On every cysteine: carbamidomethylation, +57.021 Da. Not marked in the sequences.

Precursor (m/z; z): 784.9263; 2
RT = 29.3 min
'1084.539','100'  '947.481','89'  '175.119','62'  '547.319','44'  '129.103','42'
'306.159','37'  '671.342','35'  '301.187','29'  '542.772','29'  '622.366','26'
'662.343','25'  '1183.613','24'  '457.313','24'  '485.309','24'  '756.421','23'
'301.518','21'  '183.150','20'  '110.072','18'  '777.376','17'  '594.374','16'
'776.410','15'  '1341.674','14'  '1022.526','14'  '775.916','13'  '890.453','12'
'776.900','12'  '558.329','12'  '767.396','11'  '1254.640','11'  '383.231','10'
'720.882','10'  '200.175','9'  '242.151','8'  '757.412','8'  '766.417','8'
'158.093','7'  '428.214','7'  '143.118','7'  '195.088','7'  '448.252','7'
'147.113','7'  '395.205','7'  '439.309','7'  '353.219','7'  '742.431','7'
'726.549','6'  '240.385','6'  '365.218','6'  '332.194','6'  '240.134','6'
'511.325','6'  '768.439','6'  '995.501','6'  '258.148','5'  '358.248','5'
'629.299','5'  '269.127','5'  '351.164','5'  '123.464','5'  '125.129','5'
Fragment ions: 110.072 [imm(H)]; 158.093 [y1-NH3]; 175.119 [y1]; 195.088 [int. HG]; 200.175 [a2]; 395.205 [int. SAVH]; 448.252 [y4]; 457.313 [a5]; 485.309 [b5]; 542.772 [y10(2+)]; 547.319 [y5]; 594.374 [a6]; 622.366 [b6]; 662.343 [y6]; 671.342 [y13(2+)]; 720.882 [y14(2+)]; 775.916 [precursor-H2O(2+)]; 776.410 [precursor-NH3(2+)]; 777.376 [y7]; 890.453 [y8]; 947.481 [y9]; 1022.526 [b10]; 1084.539 [y10]; 1183.613 [y11]; 1254.640 [y12]; 1341.674 [y13]
Rank 1: KVSAVHGLDDVSVSR
Match probability: 0.99
Formula: C66H113N21O23 | Precursor mass error: +4.0 ppm | Explained intensity: 64% | Measured neutral mass: 1567.838 Da | Order not fixed by the main ion series: S12-S14

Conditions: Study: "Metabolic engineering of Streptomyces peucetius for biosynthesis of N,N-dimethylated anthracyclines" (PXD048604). Sample organism: Streptomyces peucetius subsp. caesius. enzyme=trypsin. Spectra were recorded on Q Exactive HF using HCD fragmentation.